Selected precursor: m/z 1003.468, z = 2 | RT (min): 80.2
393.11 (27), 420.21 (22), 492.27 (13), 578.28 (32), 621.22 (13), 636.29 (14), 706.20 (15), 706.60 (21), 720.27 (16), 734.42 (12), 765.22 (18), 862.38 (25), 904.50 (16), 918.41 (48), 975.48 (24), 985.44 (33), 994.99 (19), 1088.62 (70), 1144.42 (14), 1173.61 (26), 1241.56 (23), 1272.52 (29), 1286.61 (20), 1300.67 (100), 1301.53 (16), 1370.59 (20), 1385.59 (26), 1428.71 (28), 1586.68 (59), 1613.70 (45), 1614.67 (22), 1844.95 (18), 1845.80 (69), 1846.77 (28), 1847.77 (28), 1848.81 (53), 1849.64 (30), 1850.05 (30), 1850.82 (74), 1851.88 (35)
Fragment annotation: y3 +SMR (393.11), y5 +LD (621.22), y6 +L (734.42), y7 +Q (862.38), y10 +SYE (1241.56), y11 +E (1370.59), y13 +SE (1586.68), b1 +[TMTpro]-D (420.21), b3 +SE (636.29), b4 +E (765.22), b7 +SYE (1144.42), b8 +Q (1272.52), b9 +L (1385.59), b11 +LD (1613.70), b11 M+1 (1614.67)
Call: [TMTpro]-DSEESYEQLLDSMR [near certain]
PTMs: a TMTpro tag on the N-terminus; Explained intensity: 30%; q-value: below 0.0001; Source protein: Glutamate--tRNA ligase (gltX, A0A291QH24); Position in protein: 53-66; Protein's organism: Streptomyces formicae; Observed mass: 2004.921 Da; Order not fixed by the main ion series: S2-E3, S5-E7, L10-D11, S12-R14

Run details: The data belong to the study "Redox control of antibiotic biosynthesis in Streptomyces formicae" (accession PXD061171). The biological material was derived from Streptomyces formicae. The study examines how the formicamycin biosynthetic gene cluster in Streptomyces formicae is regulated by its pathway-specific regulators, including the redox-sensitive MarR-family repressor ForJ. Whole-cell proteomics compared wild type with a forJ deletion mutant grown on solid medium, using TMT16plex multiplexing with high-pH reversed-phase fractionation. The sample: material: whole-cell biomass; medium: SFM agar; time: 5 days growth. The sample was digested using trypsin. The measurements used Orbitrap Eclipse as the mass spectrometer and CID for fragmentation. Fragment m/z values are accurate only to about 0.5.